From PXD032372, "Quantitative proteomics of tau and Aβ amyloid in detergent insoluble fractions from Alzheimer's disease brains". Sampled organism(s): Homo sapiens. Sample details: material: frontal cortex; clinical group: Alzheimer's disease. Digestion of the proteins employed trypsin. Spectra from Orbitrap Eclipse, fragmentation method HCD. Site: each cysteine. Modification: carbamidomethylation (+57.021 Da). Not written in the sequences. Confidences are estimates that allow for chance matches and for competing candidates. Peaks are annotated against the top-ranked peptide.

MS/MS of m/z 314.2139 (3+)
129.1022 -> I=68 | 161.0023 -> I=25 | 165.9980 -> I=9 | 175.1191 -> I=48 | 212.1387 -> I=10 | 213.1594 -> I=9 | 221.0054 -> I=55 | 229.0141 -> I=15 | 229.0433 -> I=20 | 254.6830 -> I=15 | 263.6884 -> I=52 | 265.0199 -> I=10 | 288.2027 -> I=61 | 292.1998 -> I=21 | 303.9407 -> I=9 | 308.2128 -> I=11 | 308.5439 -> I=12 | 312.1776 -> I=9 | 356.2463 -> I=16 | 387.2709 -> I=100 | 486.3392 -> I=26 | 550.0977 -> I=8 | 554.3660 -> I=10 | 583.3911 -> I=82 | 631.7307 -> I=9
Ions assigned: [(175.1191, "y1"), (212.1387, "b2-H2O"), (213.1594, "internal-VI"), (288.2027, "y2"), (292.1998, "y5 2+"), (308.2128, "prec-H2O 3+"), (308.5439, "prec-H2O 3+ isotope"), (356.2463, "y6 2+"), (387.2709, "y3"), (486.3392, "y4"), (554.3660, "b5"), (583.3911, "y5")]
Call: TKKPVVIR
Probability: 99%
Elemental formula: C43H81N13O10
Matched intensity: 57%
Cleavages seen: 6 of 7
Protein: Isoleucine--tRNA ligase, mitochondrial (IARS2, Q9NSE4)
Position in protein: 469-476